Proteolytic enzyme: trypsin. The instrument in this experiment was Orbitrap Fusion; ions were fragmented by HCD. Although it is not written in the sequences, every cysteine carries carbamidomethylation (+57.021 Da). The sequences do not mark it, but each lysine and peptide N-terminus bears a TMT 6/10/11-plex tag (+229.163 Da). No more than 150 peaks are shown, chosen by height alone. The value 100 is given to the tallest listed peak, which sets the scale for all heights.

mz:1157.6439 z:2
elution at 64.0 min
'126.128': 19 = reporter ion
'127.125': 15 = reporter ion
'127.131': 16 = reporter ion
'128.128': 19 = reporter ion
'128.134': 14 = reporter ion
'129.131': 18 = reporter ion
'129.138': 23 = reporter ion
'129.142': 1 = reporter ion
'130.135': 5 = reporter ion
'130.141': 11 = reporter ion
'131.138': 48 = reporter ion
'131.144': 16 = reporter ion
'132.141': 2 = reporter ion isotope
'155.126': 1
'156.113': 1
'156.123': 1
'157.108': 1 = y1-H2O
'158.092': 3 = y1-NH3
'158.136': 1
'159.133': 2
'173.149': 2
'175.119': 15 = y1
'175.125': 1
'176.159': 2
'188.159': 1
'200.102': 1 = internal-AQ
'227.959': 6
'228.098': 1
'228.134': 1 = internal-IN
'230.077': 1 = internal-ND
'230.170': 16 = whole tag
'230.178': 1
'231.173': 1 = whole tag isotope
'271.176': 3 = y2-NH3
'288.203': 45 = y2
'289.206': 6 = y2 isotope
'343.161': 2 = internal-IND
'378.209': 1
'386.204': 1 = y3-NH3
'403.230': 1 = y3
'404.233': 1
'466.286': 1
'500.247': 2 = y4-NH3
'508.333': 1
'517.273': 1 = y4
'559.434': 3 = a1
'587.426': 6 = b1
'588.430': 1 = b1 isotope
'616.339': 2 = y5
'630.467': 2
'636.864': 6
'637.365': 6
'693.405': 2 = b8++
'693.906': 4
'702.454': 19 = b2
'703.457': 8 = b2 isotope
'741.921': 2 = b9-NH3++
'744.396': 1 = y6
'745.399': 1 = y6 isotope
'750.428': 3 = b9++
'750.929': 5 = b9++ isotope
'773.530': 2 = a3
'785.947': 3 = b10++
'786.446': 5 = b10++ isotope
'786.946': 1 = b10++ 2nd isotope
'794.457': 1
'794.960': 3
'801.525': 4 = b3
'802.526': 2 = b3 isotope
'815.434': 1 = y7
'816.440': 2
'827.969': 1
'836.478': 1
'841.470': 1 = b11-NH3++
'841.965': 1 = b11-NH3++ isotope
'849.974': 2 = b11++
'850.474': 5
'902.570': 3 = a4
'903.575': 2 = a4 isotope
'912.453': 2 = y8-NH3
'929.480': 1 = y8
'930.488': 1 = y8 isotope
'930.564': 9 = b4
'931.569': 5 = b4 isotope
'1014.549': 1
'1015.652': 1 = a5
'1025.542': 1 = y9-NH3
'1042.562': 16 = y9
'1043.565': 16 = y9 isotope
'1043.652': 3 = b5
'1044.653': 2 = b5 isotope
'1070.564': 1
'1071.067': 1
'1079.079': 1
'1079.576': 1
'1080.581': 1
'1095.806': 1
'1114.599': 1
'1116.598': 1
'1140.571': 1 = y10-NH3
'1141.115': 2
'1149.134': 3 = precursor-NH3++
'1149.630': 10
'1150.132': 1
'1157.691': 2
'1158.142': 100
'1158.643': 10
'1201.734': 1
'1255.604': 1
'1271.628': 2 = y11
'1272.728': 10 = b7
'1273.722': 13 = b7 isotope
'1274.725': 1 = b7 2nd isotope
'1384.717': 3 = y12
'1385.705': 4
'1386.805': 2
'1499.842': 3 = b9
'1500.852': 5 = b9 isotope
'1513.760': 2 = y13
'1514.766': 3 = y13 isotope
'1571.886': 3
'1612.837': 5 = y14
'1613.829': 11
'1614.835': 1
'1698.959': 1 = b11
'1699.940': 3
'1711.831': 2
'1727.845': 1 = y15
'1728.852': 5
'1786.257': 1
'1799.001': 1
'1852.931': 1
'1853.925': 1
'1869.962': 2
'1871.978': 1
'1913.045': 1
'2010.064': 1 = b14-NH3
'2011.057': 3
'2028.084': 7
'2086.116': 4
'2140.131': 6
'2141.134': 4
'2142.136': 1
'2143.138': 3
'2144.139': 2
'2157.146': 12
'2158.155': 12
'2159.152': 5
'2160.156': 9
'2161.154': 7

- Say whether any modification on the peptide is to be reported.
  No, none to report.

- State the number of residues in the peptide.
  Length: 16 residues.

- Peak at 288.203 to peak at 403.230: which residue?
  For a gap of 115.027, the match is aspartate (D), with residue mass 115.027.

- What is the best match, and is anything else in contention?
  1. KDVEINDLNAQVNDLR (high, 99%)